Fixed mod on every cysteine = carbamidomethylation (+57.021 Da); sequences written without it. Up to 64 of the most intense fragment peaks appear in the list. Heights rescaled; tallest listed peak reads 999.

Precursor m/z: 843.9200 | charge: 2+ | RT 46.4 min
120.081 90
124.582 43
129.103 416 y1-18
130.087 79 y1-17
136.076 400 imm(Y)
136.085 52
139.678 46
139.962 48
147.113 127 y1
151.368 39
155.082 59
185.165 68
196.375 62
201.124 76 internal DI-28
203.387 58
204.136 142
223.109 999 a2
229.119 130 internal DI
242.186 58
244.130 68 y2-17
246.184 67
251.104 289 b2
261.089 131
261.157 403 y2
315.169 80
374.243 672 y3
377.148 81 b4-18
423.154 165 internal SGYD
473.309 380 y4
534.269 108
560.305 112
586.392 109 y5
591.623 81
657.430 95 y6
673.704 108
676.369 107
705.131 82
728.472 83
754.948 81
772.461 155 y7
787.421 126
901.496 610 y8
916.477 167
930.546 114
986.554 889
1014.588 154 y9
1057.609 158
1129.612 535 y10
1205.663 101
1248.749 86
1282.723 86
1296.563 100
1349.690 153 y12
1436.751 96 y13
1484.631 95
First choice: SYSGYDIEDALVLNK, very high
Modifications: none | Elemental formula: C75H115N17O27 | Theoretical neutral mass: 1685.8148 Da | Backbone bonds with an ion: 12 of 14 | Precursor neutral mass: 1685.825 Da | Order not shown by the fragments: S1-Y2, G4-Y5

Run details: Source organism: Homo sapiens. Method used for fragmentation: HCD.